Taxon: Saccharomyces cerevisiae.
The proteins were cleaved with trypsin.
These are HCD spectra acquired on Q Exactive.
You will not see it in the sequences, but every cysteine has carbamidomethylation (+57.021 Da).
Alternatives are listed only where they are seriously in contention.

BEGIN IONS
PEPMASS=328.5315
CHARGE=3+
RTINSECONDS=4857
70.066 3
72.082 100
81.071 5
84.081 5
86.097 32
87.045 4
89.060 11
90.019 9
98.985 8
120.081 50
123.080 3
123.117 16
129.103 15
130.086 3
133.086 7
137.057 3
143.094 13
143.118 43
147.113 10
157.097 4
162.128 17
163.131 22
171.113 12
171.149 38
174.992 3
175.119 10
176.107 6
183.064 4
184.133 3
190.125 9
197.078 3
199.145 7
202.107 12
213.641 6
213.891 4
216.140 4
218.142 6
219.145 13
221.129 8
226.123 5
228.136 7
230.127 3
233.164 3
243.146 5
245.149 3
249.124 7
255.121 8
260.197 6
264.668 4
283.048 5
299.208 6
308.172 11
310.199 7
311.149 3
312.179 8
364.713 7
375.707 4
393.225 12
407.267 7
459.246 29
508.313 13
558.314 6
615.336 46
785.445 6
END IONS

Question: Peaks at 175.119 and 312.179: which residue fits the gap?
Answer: Observed difference: 137.060. Matching residue: histidine (H). Residue mass: 137.059.

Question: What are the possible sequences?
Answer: VVGLGVFHR
How sure: very strong

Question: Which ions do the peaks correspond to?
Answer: 72.082 is immonium V, 86.097 is immonium L/I, 120.081 is immonium F, 129.103 is internal-VG-CO, 143.118 is internal-GL-CO, 157.097 is internal-VG, 171.113 is internal-GL, 171.149 is a2, 175.119 is y1, 199.145 is b2, 228.136 is internal-GLG, 230.127 is y3++, 308.172 is y5++, 312.179 is y2, 364.713 is y6++, 393.225 is y7++, 459.246 is y3, 558.314 is y4, 615.336 is y5, 785.445 is y7

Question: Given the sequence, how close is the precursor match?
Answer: Computed m/z 328.5310, giving +1.5 ppm error.

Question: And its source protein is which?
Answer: E3 ubiquitin-protein ligase RSP5 (RSP5, P39940), residues 551 to 559.

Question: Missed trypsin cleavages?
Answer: None present.

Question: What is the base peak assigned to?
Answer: m/z 72.082 is labelled immonium V, which refers to the immonium ion of valine.